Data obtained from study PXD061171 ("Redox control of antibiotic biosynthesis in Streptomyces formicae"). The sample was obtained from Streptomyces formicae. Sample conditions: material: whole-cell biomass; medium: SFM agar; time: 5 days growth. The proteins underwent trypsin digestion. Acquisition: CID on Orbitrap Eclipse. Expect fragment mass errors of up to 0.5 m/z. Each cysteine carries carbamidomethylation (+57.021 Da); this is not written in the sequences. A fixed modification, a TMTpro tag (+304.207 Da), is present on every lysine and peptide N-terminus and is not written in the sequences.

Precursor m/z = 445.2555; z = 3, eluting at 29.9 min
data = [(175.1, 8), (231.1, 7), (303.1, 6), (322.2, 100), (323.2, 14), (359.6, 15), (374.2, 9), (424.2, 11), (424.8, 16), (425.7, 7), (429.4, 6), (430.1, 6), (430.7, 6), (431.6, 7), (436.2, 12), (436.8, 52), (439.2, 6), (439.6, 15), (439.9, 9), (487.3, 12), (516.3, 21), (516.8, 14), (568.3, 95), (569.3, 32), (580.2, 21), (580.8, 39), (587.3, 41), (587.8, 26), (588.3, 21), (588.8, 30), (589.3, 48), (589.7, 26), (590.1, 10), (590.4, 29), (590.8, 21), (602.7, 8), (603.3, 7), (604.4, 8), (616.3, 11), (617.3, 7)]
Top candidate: RQEELAQR [almost certain, 99%]
Theoretical neutral mass: 1332.7435 Da
Bonds covered: 7 of 7
Protein match: Regulatory protein (KY5_0675, A0A291Q2E2)
Organism: Streptomyces formicae
Precursor neutral mass: 1332.745 Da
Residues the ladder does not order: none
Peak annotations: 175.1 y1, 303.1 y2, 374.2 y3, 487.3 y4, 616.3 y5, 231.1 b1++, 589.3 b2, 359.6 b3++, 424.2 b4++, 516.3 b6++, 580.8 b7++, 439.6 p-H2O+++